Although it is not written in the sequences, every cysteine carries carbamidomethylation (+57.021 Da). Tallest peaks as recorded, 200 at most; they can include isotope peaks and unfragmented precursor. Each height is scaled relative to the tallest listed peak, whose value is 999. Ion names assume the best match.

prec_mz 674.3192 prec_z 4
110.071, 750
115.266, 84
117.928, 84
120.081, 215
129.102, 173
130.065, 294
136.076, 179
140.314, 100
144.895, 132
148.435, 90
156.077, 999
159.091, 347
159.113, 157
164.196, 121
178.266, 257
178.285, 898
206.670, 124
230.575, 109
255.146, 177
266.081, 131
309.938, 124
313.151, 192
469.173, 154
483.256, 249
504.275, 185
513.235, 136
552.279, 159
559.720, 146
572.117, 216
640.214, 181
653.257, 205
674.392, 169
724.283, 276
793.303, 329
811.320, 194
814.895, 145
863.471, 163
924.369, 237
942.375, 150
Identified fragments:
| m/z | ion |
|---|---|
| 156.08 | y1 |
| 255.15 | y2 |
| 483.26 | y9(2+) |
| 653.26 | b6 |
| 724.28 | b7 |
| 811.32 | b8 |
| 942.38 | b9 |
| 793.30 | b8-18 |
| 110.07 | Imm-H |
Ranking:
  DDEHGVASMVSVHVEHPQEASVVVH	0.90
Modified residues: none | Molecular formula: C114H176N34O40S | Theoretical neutral mass: 2693.2504 Da | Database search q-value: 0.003 | Protein match: Latent-transforming growth factor beta-binding protein 4 (LTBP4, Q8N2S1) | Location: 211-235 | Taxon: Homo sapiens | Cleavage: one end was not made by the enzyme | Residues the ladder does not order: D1-V6, V10-H16, P17-V23

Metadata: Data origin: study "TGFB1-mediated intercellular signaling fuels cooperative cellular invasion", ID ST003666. Sample from Homo sapiens. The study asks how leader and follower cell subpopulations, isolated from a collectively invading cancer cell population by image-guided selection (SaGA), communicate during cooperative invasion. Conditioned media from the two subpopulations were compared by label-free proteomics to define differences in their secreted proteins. Sample details: material: conditioned medium; strain: follower subpopulation. Protein cleavage by trypsin. Spectra were recorded on Thermo Orbitrap Fusion Lumos Tribrid using HCD fragmentation.